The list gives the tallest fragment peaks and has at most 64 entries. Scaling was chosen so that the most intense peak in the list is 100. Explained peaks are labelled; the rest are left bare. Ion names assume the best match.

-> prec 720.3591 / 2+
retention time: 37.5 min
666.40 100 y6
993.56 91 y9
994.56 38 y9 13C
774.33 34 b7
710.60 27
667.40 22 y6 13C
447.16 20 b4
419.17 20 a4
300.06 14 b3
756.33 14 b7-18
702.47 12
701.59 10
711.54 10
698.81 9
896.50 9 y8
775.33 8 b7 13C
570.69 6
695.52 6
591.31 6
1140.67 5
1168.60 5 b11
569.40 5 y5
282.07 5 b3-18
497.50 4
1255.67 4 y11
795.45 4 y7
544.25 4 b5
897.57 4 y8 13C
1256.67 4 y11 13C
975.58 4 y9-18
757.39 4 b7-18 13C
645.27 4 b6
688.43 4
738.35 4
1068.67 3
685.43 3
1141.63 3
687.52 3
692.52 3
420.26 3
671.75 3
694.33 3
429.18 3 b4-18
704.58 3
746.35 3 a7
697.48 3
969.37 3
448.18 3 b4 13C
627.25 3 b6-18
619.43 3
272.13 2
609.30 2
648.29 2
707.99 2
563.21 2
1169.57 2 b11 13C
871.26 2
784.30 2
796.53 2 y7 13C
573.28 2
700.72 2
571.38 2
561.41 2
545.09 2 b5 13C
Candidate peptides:
1) PSDFPTEPPSLPR - very high, 99%
Mods: none
Precursor mass error: -3.9 ppm
Matched intensity: 73%
Cleavages seen: 8 of 12
Protein: DNA topoisomerase 2-beta (TOP2B, Q02880)
Position in protein: 1587-1599
Protein's organism: Homo sapiens
Precursor neutral mass: 1438.704 Da
Specificity: one end was not made by the enzyme

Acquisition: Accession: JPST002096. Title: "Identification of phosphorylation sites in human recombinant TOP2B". The sample material stems from Homo sapiens. Experimental condition: strain: HEK293 (protein source); material: recombinant deubiquitinated TOP2B protein, gel band; treatment: none (ERK storage buffer); method: nano C18 LC-MS/MS, LTQ-Orbitrap Velos Pro, CID top-10. Protease used: trypsin. The method of fragmentation was CID. Low-resolution MS/MS; allow 0.5 m/z on fragment masses.